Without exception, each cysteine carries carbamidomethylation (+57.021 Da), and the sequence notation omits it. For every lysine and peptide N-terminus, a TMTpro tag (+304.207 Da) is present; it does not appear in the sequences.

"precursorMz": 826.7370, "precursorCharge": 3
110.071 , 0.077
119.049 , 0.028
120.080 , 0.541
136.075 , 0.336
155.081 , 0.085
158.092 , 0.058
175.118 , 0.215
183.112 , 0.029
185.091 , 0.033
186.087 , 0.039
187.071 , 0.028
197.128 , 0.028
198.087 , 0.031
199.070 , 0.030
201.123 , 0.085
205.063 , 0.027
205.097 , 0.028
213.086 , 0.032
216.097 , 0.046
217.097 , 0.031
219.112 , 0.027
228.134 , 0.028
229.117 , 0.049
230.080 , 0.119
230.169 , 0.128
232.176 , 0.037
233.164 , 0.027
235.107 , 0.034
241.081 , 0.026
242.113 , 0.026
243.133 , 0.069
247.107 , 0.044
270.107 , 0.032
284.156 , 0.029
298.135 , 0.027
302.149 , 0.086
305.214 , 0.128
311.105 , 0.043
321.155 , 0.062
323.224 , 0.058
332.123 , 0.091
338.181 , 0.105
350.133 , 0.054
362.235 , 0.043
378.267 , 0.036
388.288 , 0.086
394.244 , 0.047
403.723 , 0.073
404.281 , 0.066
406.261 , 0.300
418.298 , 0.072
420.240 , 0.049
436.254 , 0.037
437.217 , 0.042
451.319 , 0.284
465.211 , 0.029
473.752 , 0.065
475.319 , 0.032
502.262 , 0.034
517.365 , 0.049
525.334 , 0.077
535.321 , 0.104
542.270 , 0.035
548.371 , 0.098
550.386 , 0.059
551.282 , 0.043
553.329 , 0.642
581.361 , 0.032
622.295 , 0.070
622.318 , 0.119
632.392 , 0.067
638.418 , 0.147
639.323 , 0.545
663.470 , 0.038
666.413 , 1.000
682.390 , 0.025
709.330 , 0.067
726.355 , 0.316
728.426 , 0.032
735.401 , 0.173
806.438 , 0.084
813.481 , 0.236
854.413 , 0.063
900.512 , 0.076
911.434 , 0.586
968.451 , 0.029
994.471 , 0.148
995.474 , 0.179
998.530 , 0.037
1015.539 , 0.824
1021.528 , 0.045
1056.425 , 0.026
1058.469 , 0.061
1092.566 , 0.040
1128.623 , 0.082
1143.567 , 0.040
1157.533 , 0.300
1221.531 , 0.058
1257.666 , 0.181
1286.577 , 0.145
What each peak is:
ion	m/z
y1 +R	175.118
y2 +Y	338.181
y4 +GF	542.270
y5 +P	639.323
y6 +S	726.355
y7 +Q	854.413
y8 +G	911.434
y9 +M[+15.9949]	1058.469
y10 +Y	1221.531
b1 +T	406.261
b2 +F	553.329
b3 +I	666.413
b4 +F	813.481
b5 +S	900.512
b6 +D	1015.539
b7 +L	1128.623
b8 +E	1257.666
y1-NH3	158.092
y2-NH3	321.155
y5-NH3	622.295
y6-NH3	709.330
y9-CH4SO	994.471
y10-CH4SO	1157.533
y11-CH4SO	1286.577
b2-H2O	535.321
a1	378.267
a2	525.334
a3	638.418
internal PG	155.081
internal SP	185.091
internal GQ	186.087
internal QS-H2O	198.087
internal DL-CO	201.123
internal M[+15.9949]G	205.063
internal GF	205.097
internal QS	216.097
internal FS-H2O	217.097
internal DL	229.117
internal FS	235.107
internal SPG	242.113
internal LE	243.133
internal PGF	302.149
internal YM[+15.9949]	311.105
internal FSD-H2O	332.123
internal FSD	350.133
internal PGFY	465.211
imm F	120.080
imm Y	136.075
whole tag	305.214
y9-CH4SO 13C	995.474
Likeliest peptide: TFIFSDLEYM[+15.9949]GQSPGFYR
Posterior probability: 99%
Also possible: -
Theoretical neutral mass: 2477.1898 Da
Error: -0.2 ppm
Matched intensity: 75%
Cleavages seen: 16 of 17
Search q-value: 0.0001
Source protein: Tryptophan--tRNA ligase, cytoplasmic (Wars1, P32921)
Location: 236-253
Species: Mus musculus
Order not shown by the fragments: G15-F16

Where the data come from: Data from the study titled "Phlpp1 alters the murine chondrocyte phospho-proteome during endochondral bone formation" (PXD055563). Sample: Mus musculus. Conditions of this sample: material: chondrocytes; extract: total protein (unenriched); fraction: 11. Digestion: trypsin. The peptides were measured on Orbitrap Fusion Lumos.